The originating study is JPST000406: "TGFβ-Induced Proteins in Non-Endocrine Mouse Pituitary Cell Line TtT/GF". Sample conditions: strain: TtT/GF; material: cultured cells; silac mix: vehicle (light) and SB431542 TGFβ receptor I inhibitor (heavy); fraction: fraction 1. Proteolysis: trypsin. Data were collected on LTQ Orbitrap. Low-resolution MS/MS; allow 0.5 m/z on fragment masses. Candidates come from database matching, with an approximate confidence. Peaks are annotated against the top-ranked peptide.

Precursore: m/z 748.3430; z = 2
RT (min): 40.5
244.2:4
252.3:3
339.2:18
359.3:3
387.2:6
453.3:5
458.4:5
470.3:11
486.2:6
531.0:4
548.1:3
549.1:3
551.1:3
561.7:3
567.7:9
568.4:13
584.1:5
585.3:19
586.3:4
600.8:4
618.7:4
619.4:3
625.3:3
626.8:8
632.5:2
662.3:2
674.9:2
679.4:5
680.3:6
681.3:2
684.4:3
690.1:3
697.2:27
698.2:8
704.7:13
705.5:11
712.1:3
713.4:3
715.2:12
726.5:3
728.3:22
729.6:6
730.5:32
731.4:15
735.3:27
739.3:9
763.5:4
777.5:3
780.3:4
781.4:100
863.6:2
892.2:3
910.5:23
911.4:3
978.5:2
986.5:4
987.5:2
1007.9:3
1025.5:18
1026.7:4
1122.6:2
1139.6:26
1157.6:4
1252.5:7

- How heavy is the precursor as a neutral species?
  1494.671 Da; that is (m/z − 1.00728) times 2.

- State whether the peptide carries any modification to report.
  Yes. Modification list: a heavy SILAC label on R13.

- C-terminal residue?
  Arginine, i.e. R.

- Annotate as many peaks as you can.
  781.4 is y7, 697.2 is b6-H2O, 1139.6 is y10, 910.5 is y8, 585.3 is y5, 1025.5 is y9, 339.2 is b3-H2O or y3, 715.2 is b6, 470.3 is y4, 739.3 is p-H2O(2+), 586.3 is b5, 244.2 is b2, 1026.7 is y9 13C, 763.5 is y7-H2O, 1157.6 is b10, 252.3 is y2, 911.4 is b8, 684.4 is y6

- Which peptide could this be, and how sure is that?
  ENINDEPVDMSAR[Label:13C(6)] (very high)